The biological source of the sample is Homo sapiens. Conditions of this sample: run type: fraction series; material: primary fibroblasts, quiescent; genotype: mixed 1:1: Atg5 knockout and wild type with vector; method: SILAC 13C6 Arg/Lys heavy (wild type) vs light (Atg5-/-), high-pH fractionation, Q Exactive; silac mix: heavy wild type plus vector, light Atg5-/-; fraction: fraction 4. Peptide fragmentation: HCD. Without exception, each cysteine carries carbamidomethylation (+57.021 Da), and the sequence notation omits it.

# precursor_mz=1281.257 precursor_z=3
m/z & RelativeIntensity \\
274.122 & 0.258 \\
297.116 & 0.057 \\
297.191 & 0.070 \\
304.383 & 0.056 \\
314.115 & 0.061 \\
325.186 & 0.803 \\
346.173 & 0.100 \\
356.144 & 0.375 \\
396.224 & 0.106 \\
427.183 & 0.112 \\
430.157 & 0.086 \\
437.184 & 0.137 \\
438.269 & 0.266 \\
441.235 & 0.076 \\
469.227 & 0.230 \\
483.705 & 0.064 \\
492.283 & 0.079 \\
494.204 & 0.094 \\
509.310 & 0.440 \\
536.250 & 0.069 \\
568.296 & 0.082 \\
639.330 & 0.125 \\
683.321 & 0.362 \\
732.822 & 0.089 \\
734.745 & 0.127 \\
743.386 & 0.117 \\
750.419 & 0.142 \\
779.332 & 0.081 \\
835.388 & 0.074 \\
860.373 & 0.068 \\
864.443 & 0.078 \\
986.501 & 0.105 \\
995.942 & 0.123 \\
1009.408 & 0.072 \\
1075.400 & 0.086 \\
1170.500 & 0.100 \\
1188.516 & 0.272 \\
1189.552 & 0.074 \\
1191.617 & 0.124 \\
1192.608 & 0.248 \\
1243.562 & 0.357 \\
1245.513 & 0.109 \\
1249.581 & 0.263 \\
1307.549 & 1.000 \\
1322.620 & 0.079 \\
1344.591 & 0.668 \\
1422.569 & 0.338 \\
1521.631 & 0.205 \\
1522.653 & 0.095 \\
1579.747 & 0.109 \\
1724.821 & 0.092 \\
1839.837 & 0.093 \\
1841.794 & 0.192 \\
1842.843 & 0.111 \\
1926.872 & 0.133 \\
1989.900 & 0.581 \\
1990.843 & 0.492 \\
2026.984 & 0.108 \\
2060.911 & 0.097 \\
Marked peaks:
y3	430.157
y11	1307.549
y12	1422.569
y13	1521.631
y17	1989.900
y18	2060.911
y22²⁺	1249.581
b9	1075.400
b10	1188.516
b11	1245.513
b12	1344.591
b3-H2O	314.115
b10-H2O	1170.500
internal VPQ	325.186
internal PEE	356.144
internal APEE	427.183
internal PQVI	438.269
internal PEEI	469.227
internal PEEIV	568.296
internal PEEIVD	683.321
Peptide candidates:
#1 EAMQQADDWLGVPQVIAPEEIVDPNVDEHSVM(ox)TY (90%)
Molecular formula: C167H253N41O59S2; Monoisotopic mass: 3840.7499 Da; Taxon: Homo sapiens; Stretches of unproven order: E1-W9, P13-I16, P18-I21, P24-V31, M32-Y34